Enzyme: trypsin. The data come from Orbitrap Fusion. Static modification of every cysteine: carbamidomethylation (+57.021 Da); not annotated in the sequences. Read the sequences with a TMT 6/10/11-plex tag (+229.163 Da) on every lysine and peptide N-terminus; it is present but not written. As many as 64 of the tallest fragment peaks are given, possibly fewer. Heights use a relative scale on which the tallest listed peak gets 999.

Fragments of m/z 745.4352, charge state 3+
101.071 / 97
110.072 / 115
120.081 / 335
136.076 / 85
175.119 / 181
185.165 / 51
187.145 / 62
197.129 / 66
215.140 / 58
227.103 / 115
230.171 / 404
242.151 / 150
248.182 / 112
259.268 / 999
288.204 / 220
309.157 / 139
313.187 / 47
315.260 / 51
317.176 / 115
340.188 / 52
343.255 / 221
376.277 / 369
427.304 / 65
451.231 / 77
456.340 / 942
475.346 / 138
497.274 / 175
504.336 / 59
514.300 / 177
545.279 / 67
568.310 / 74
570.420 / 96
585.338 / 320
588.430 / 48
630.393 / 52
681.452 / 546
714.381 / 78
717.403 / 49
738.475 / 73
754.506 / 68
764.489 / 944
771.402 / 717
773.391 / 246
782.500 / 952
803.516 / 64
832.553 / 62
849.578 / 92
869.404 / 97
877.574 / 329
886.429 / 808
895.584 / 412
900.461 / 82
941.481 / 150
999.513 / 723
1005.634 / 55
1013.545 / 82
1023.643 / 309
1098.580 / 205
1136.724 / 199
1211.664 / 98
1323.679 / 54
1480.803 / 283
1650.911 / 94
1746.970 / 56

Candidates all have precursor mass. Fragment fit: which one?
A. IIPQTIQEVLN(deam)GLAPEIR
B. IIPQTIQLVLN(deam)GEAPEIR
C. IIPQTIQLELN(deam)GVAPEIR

Select B (IIPQTIQLVLN(deam)GEAPEIR). Tally of matched b and y ions: 11 for A, 17 for B and 13 for C.

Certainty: 0.99
Peaks accounted for: 782.50 is b5+, 764.49 is b5-H2O+, 456.34 is b2+, 886.43 is y8+, 999.51 is y9+, 771.40 is y7+, 681.45 is b4+, 895.58 is b6+, 230.17 is intact tag, 877.57 is b6-H2O+, 585.34 is y5+, 1023.64 is b7+, 343.26 is b1+, 288.20 is y2+, 1098.58 is y10+, 1136.72 is b8+, 175.12 is y1+, 514.30 is y4+, 497.27 is y4-NH3+, 242.15 is internal IQ, 227.10 is internal PE, 1211.66 is y11+, 869.40 is y8-NH3+, 101.07 is imm(Q), 714.38 is y6+, 568.31 is y5-NH3+, 754.51 is a5+, 197.13 is internal TI-H2O, 187.15 is internal TI-CO, 215.14 is internal TI, 1005.63 is b7-H2O+, 340.19 is internal PEI, 315.26 is a1+